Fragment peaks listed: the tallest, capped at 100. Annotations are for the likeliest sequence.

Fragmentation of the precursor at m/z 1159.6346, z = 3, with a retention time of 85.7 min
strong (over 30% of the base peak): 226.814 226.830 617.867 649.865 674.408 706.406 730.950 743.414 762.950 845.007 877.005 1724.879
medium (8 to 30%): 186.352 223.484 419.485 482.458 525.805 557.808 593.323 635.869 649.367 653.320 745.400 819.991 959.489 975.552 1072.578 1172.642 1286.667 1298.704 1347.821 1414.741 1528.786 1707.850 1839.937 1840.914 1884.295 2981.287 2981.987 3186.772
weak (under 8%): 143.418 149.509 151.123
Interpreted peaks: 557.808: b_4++, 593.323: b_5++, 649.865: b_6++, 653.320: PVNQDV internal, 706.406: b_7++, 743.414: y_7, 762.950: b_8++, 877.005: b_10++, 959.489: y_9, 1072.578: y_10, 1286.667: y_12, 1298.704: b_6, 1414.741: y_13, 1528.786: y_14, 1707.850: y_16-NH3, 1724.879: y_16, 1839.937: y_17
Matches: {"[TMTpro]-M[Oxidation]K[TMTpro]DDAIIILDPVNQDVITDGLNNGIR": 0.99}
Modifications: a TMTpro tag on the N-terminus, oxidation on M1 and a TMTpro tag on K2
Monoisotopic mass: 3475.8842 Da
Precursor mass error: -0.6 ppm
Share of listed intensity explained: 48%
Bond coverage: 13 of 25
Observed mass: 3475.882 Da
Order taken from the database: M1-D4, P11-V12, D15-V16, T18-D19, G20-R26

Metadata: The protease used was trypsin. Spectra from Orbitrap Fusion Lumos.